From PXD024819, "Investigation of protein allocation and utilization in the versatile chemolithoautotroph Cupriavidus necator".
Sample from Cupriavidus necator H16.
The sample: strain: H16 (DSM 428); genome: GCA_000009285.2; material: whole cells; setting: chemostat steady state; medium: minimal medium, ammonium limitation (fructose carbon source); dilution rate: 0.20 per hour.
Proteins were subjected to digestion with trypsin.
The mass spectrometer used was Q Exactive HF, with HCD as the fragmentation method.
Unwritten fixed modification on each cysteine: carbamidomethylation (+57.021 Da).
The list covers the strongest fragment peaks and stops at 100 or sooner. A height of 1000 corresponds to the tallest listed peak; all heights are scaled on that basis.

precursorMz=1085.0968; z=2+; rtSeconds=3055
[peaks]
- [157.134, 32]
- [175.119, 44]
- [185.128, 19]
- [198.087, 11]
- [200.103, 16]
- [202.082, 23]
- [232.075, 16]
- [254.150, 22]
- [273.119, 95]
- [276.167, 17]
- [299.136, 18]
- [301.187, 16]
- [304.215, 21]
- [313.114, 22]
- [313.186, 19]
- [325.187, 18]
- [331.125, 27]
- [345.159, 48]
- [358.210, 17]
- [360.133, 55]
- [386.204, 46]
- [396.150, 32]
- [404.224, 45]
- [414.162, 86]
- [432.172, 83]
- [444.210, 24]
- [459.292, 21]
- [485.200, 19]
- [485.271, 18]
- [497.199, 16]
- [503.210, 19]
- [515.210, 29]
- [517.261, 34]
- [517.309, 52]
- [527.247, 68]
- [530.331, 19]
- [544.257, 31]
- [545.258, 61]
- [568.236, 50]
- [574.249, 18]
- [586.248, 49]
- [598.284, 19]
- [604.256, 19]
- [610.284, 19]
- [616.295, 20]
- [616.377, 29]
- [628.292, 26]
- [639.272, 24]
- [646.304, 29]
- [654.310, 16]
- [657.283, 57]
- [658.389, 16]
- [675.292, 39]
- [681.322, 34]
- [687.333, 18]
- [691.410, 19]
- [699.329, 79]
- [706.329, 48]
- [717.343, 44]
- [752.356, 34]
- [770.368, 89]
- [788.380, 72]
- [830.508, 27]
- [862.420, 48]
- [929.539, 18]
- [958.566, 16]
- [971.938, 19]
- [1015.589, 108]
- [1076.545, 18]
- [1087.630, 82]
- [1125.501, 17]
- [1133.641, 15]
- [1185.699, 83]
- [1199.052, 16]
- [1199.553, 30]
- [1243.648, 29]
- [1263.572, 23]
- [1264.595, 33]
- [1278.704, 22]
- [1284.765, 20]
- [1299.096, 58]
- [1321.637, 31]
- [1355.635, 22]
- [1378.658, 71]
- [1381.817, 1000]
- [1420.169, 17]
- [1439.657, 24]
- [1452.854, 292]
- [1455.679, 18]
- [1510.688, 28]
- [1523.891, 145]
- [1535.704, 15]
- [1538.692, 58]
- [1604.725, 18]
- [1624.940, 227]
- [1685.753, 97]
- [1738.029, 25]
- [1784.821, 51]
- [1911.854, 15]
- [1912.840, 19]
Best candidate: TDGSAITAAPVVAGQTLVIQTR
Confidence: 99%
Calculated monoisotopic mass: 2168.1801 Da | Error: -0.5 ppm | Matched intensity: 58% | Bond coverage: 15 of 21 | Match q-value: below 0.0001 | Protein: Outer membrane protein assembly factor BamB (bamB, Q0K965) | Position in protein: 360-381
What each peak is: 175.119 [y1] | 276.167 [y2] | 404.224 [y3] | 517.309 [y4] | 616.377 [y5] | 830.508 [y7] | 958.566 [y8] | 1015.589 [y9] | 1185.699 [y11] | 1284.765 [y12] | 1381.817 [y13] | 691.410 [y13++] | 1452.854 [y14] | 1523.891 [y15] | 1624.940 [y16] | 1738.029 [y17] | 432.172 [b5] | 545.258 [b6] | 646.304 [b7] | 717.343 [b8] | 788.380 [b9] | 414.162 [b5-H2O] | 527.247 [b6-H2O] | 628.292 [b7-H2O] | 699.329 [b8-H2O] | 770.368 [b9-H2O] | 517.261 [a6] | 157.134 [internal AI-CO] | 185.128 [internal AI] | 331.125 [internal DGSA]